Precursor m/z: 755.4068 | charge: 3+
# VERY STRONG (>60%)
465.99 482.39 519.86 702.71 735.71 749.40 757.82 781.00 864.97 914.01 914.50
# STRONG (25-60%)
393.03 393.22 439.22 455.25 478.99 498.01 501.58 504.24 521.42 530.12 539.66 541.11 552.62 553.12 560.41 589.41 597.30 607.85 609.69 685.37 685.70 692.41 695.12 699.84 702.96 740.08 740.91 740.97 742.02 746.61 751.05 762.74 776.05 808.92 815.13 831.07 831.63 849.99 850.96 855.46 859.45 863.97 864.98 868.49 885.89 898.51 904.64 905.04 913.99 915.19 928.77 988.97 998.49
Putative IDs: {"(-17.03)-QVEVVTQDERKALHTTASLR": 0.90}
Mods: cyclisation to pyroglutamate on the N-terminus
Matched intensity: 15%
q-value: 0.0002
Protein match: OX-2 membrane glycoprotein (Cd200, O54901)
Species: Mus musculus
Order not fixed by the main ion series: Q1-V2, E3-V4, T6-Q7, D8-A12, T16-R20
Ion assignments:
mz,ion
393.22,y7^2
898.51,y8
749.40,y13^2
863.97,y15^2
685.37,y18^3
439.22,b4
808.92,b14^2
859.45,b15^2
740.91,y13-NH3^2
855.46,y15-NH3^2

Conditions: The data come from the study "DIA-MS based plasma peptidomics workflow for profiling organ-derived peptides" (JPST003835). The sample material stems from Mus musculus. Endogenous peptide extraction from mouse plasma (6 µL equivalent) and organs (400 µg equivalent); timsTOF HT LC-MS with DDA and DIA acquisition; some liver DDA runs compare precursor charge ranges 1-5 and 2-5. The sample: material: cerebellum; extract: endogenous peptide extract. Enzyme: none (no digestion step). The mass spectrometer used for acquisition was timsTOF HT.